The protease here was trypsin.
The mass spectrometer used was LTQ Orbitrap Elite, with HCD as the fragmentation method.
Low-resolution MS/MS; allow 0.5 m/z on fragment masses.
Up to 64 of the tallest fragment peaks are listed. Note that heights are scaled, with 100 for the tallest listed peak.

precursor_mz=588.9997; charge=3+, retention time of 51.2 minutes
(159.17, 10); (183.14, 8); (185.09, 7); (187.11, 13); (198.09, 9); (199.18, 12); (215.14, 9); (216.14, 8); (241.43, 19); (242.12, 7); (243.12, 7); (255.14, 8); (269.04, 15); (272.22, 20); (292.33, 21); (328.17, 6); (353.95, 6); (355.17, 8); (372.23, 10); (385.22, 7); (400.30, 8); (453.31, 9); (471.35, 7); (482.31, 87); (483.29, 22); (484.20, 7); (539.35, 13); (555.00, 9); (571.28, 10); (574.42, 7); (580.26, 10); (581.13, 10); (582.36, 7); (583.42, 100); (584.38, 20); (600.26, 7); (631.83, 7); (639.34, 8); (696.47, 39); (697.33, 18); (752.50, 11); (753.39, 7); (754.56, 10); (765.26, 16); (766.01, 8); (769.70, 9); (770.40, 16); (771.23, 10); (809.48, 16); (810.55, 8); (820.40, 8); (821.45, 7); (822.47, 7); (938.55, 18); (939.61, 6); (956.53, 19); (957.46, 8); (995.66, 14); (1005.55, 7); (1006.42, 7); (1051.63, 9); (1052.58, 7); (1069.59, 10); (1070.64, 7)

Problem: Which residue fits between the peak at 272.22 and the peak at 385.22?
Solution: gap=113.00; residue=leucine or isoleucine (L/I); residue mass=113.08

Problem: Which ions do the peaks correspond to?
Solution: 583.42: y5 | 482.31: y4 | 696.47: y6 | 483.29: y4 isotope | 292.33: y5 2+ | 584.38: y5 isotope | 272.22: y2 | 956.53: b11 | 938.55: y8 | 697.33: y6 isotope | 770.40: b9 | 809.48: y7 or b10-H2O | 995.66: y9 | 372.23: a5 | 771.23: b9 isotope | 1069.59: b12 | 453.31: b6-H2O | 555.00: y10 2+ | 198.09: b3-H2O | 400.30: b5 | 957.46: b11 isotope | 255.14: y2-NH3 | 471.35: b6 | 1070.64: b12 isotope | 385.22: y3 | 574.42: y11-H2O 2+ | 600.26: b7 | 939.61: y8 isotope

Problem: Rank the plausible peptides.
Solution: GGTALAEGIGELITPLPR [0.99]

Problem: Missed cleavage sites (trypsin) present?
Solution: It has none.

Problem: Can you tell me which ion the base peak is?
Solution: Ion y5 is the peak at m/z 583.42: the last 5 residues (TPLPR), charge 1+.

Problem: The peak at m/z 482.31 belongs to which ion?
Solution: The peak at m/z 482.31 is the ion y4, which here means the last 4 residues (PLPR), charge 1+.